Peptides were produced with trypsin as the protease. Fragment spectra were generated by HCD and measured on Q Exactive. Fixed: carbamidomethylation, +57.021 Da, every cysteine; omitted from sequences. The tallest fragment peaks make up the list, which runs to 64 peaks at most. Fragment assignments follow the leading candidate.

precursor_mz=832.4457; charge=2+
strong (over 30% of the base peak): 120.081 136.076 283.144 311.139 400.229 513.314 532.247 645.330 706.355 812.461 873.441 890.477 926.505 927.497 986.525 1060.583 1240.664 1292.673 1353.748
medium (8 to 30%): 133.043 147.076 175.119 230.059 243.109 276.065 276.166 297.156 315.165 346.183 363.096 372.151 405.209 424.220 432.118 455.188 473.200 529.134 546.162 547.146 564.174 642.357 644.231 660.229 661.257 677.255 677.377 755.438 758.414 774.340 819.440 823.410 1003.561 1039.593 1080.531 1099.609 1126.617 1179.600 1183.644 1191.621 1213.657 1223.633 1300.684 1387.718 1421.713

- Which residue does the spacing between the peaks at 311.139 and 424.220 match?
  The two peaks differ by 113.081; this matches leucine or isoleucine (L/I), residue mass 113.084.

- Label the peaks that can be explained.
  175.119 is y1 | 400.229 is y3 | 513.314 is y4 | 642.357 is y5 | 755.438 is y6 | 812.461 is y7 | 926.505 is y8 | 1039.593 is y9 | 1126.617 is y10 | 1183.644 is y11 | 1240.664 is y12 | 1353.748 is y13 | 677.377 is y13 2+ | 311.139 is b2 | 424.220 is b3 | 1223.633 is y12-NH3 | 283.144 is a2 | 297.156 is internal SLN-H2O | 315.165 is internal SLN | 120.081 is imm. F | 136.076 is imm. Y

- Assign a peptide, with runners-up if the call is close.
  1. FYLGGSLNGLELPQR - confident, 99%
Probably mixed in: CDSSNILDILGEGNR [z=2] - 276.065 is b2 | 346.183 is y3 | 363.096 is b3 | 532.247 is y5 | 564.174 is b5 | 645.330 is y6 | 677.255 is b6 | 758.414 is y7 | 873.441 is y8 | 986.525 is y9 | 1099.609 is y10 | 1213.657 is y11 | 1300.684 is y12 | 1387.718 is y13